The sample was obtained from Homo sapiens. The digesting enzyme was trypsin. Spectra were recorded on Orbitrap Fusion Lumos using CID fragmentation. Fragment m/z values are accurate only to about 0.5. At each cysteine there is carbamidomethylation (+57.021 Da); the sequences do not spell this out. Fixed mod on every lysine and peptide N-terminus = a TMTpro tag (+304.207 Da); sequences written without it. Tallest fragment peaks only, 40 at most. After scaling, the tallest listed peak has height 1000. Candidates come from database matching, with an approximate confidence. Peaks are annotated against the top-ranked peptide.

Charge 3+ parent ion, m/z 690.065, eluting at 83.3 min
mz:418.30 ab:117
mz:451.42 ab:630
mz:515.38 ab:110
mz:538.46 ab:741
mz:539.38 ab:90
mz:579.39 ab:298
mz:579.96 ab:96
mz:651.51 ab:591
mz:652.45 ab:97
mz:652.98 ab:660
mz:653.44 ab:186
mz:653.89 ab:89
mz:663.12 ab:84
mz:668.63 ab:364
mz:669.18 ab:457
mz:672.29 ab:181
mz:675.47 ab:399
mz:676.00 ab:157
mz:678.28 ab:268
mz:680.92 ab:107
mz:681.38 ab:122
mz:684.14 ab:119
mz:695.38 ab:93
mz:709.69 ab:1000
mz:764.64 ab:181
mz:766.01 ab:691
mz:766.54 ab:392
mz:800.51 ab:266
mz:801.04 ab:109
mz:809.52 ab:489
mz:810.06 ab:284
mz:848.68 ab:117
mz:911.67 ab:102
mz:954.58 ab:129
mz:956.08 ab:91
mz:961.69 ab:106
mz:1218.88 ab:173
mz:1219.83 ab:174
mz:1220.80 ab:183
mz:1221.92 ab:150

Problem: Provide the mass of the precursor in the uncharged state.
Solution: By the relation M = (m/z − 1.00728) × 3, M is 2067.173 Da.

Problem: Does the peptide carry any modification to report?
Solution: No, none.

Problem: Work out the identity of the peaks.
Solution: y1 +K (451.42) | y2 +S (538.46) | y3 +I (651.51) | y4 +L (764.64) | y5 +F (911.67) | b7(2+) (515.38) | b8(2+) +Q (579.39) | b9(2+) +F (652.98) | b10(2+) +L (709.69) | b11(2+) +I (766.01) | b12(2+) +S (809.52) | b12-H2O(2+) (800.51) | precursor-H2O(3+) (684.14) | y2 13C (539.38) | y3 13C (652.45)

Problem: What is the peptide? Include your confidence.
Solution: {"AGHVCTVQFLISK": "99%"}

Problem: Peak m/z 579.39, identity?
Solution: That's b8(2+) at m/z 579.39, in other words the first 8 residues (AGHVCTVQ), charge 2+.

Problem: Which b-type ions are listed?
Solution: b7, b8, b9, b10, b11 and b12.

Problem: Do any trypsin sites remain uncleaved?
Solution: No missed sites.

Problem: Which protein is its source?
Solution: Ankyrin repeat domain-containing protein 17 (ANKRD17, O75179), residues 640 to 652.